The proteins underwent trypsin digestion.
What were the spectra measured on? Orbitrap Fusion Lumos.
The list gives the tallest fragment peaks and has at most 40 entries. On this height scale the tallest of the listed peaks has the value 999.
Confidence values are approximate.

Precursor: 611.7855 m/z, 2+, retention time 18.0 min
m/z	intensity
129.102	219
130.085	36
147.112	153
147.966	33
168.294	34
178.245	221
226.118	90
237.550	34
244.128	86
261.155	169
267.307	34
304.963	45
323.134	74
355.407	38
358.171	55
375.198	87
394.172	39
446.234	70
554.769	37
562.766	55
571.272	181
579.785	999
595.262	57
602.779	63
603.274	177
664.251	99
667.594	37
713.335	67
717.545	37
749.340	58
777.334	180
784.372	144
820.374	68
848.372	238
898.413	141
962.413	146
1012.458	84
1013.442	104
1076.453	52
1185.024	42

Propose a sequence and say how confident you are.
1. C[Carbamidomethyl]REM[Oxidation]ALANNK (prob. 0.99)

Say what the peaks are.
m/z 129.102: y1-18
m/z 130.085: y1-17
m/z 147.112: y1
m/z 244.128: y2-17
m/z 261.155: y2
m/z 358.171: y3-17
m/z 375.198: y3
m/z 446.234: y4
m/z 579.785: precursor-64^2
m/z 602.779: precursor-18^2
m/z 603.274: precursor-17^2
m/z 664.251: b5
m/z 713.335: b6-64
m/z 749.340: a6
m/z 777.334: b6
m/z 784.372: b7-64
m/z 820.374: a7
m/z 848.372: b7
m/z 898.413: b8-64
m/z 962.413: b8
m/z 1012.458: b9-64
m/z 1076.453: b9